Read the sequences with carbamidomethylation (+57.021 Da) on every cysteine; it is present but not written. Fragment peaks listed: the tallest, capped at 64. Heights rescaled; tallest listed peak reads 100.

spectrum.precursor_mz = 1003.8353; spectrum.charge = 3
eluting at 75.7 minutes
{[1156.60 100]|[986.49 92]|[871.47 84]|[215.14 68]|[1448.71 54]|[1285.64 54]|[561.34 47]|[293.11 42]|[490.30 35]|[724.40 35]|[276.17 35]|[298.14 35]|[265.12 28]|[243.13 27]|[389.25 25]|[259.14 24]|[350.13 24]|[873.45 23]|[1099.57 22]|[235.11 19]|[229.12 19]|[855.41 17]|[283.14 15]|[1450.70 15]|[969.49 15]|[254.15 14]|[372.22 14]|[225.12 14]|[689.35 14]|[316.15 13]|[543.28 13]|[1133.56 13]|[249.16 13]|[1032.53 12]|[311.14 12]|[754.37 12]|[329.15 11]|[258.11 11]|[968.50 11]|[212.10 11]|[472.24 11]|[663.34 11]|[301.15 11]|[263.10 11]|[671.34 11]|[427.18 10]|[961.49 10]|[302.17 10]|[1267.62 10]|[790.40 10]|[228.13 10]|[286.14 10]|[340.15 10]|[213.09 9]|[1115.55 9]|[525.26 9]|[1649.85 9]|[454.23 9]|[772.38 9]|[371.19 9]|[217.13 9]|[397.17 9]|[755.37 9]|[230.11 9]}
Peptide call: TLSSTAQTTIEIDSLYEGIDFYATITR
Confidence: 99%
Modified residues: none
Elemental formula: C133H209N31O48
Calculated mass: 3008.4866 Da
Precursor error: -0.8 ppm
Backbone bonds with an ion: 16 of 26
Assignments: y2 = 276.17, y3 = 389.25, y4 = 490.30, y5 = 561.34, y6 = 724.40, y7 = 871.47, y8 = 986.49, y9 = 1099.57, y10 = 1156.60, y11 = 1285.64, b2 = 215.14, b3 = 302.17, b7 = 689.35, b8 = 790.40, b11 = 1133.56, b14 = 1448.71, y2-NH3 = 259.14, y3-NH3 = 372.22, y11-H2O = 1267.62, b4-H2O = 371.19, b5-H2O = 472.24, b6-H2O = 543.28, b7-H2O = 671.34, b8-H2O = 772.38, b11-H2O = 1115.55, internal QT-H2O = 212.10, internal IE-H2O = 225.12, internal ID = 229.12, internal QT = 230.11, internal YA = 235.11, internal IE = 243.13, internal DF = 263.10, internal YE-CO = 265.12, internal TAQ-H2O = 283.14, internal GID = 286.14, internal YE = 293.11, internal IDS-H2O = 298.14, internal TAQ = 301.15, internal FY = 311.14, internal IDS = 316.15, internal YEG = 350.13

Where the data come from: Digestion: trypsin. Fragmented using HCD.